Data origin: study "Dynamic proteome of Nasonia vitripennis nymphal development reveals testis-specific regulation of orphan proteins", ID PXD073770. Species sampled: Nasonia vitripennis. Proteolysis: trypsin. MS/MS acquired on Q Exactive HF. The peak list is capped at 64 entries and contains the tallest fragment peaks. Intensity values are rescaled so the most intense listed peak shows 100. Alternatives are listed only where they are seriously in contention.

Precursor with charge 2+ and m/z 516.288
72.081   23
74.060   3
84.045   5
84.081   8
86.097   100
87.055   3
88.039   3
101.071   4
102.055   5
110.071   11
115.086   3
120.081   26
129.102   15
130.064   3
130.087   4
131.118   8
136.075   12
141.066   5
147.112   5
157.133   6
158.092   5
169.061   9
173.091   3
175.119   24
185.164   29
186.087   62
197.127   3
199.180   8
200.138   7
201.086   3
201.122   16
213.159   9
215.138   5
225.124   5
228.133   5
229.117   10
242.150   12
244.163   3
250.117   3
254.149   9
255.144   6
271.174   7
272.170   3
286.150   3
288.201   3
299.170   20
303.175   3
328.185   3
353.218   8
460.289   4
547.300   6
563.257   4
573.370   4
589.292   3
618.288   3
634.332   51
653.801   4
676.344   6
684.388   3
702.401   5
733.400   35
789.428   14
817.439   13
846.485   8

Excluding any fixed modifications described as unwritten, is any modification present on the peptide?
None.

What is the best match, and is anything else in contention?
1. ANIVSMLQR, probability 99%

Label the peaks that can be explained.
72.081 is imm V, 84.045 is imm Q-NH3, 86.097 is imm L/I, 87.055 is imm N, 101.071 is imm Q, 158.092 is a2+, 169.061 is b2-NH3+, 175.119 is y1+, 185.164 is int. IV-CO, 186.087 is b2+, 200.138 is int. NI-CO, 213.159 is int. IV, 228.133 is int. NI, 242.150 is int. LQ, 271.174 is a3+, 286.150 is y2-NH3+, 299.170 is b3+, 303.175 is y2+, 547.300 is y4+, 634.332 is y5+, 733.400 is y6+, 846.485 is y7+

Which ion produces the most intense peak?
Peak at m/z 86.097, assigned imm L/I: the immonium ion of leucine or isoleucine.

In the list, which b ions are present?
b2 and b3.

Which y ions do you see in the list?
y1, y2, y4, y5, y6 and y7.

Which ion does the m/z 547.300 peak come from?
The identity of the m/z 547.300 peak is y4+: the last 4 residues (MLQR), charge 1+.